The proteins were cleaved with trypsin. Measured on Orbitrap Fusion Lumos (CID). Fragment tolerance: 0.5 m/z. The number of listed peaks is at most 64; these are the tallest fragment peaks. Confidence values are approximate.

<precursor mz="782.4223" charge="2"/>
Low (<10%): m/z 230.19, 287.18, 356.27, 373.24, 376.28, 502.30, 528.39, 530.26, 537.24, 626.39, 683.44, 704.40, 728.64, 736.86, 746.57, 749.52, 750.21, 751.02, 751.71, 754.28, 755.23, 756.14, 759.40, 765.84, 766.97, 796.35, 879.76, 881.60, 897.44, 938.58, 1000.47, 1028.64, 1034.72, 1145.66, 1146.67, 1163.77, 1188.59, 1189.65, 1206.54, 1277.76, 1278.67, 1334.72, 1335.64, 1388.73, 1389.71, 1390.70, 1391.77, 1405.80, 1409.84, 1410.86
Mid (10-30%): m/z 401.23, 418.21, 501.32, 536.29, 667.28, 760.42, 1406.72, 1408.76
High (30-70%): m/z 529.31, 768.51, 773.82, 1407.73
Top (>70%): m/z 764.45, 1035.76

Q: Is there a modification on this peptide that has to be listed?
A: Yes. Modification list: a TMT 6/10/11-plex tag on the N-terminus, carbamidomethylation on C9 and a TMT 6/10/11-plex tag on K10.

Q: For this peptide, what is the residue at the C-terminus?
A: K = lysine.

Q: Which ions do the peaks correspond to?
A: 376.28 -> y1 +K[TMT6plex]; 536.29 -> y2 +C[Carbamidomethyl]; 667.28 -> y3 +M; 768.51 -> y4 +T; 881.60 -> y5 +L; 938.58 -> y6 +G; 1035.76 -> y7 +P; 1163.77 -> y8 +Q; 1277.76 -> y9 +N; 287.18 -> b1 +[TMT6plex]-G; 401.23 -> b2 +N; 529.31 -> b3 +Q; 626.39 -> b4 +P; 683.44 -> b5 +G; 796.35 -> b6 +L; 897.44 -> b7 +T; 1028.64 -> b8 +M; 1188.59 -> b9 +C[Carbamidomethyl]; 1145.66 -> y8-H2O; 1146.67 -> y8-NH3; 373.24 -> a2; 501.32 -> a3; 1000.47 -> a8; 773.82 -> precursor-H2O²⁺; 530.26 -> b3 iso1; 537.24 -> y2 iso1; 1189.65 -> b9 iso1; 1278.67 -> y9 iso1

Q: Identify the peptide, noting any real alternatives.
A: [TMT6plex]-GNQPGLTMC[Carbamidomethyl]K[TMT6plex] (very strong, 99%)

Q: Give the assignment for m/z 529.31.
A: The signal at m/z 529.31 corresponds to b3, namely the first 3 residues (GNQ), charge 1+.

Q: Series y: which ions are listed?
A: y1, y2, y3, y4, y5, y6, y7, y8 and y9.

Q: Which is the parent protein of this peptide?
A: Ceruloplasmin (CP, P00450), residues 629 to 638.

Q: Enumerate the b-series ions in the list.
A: b1, b2, b3, b4, b5, b6, b7, b8 and b9.